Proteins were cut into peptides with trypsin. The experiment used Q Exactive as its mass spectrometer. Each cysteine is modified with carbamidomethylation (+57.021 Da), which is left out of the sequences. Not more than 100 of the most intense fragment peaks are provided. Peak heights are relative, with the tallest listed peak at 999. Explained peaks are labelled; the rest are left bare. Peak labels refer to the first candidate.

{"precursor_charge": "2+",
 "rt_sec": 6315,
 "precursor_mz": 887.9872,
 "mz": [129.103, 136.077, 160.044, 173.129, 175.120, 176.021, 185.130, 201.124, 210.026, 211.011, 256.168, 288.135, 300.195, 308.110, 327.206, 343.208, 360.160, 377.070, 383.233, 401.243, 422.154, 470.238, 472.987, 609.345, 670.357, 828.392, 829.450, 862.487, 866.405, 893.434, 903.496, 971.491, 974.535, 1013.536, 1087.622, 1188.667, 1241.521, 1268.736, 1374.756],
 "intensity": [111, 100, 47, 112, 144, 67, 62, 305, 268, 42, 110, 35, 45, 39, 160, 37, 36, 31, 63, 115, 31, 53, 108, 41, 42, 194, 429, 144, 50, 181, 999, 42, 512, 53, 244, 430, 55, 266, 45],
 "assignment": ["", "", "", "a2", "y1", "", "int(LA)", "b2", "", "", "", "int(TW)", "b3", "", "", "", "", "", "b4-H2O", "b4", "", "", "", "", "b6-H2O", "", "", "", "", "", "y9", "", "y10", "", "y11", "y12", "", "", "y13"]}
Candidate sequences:
1. SIVTWTLAPTATGTSLR (confidence 99%)
Calculated monoisotopic mass: 1773.9625 Da | Share of listed intensity explained: 54% | Cleavages seen: 8 of 16 | Neutral mass: 1773.960 Da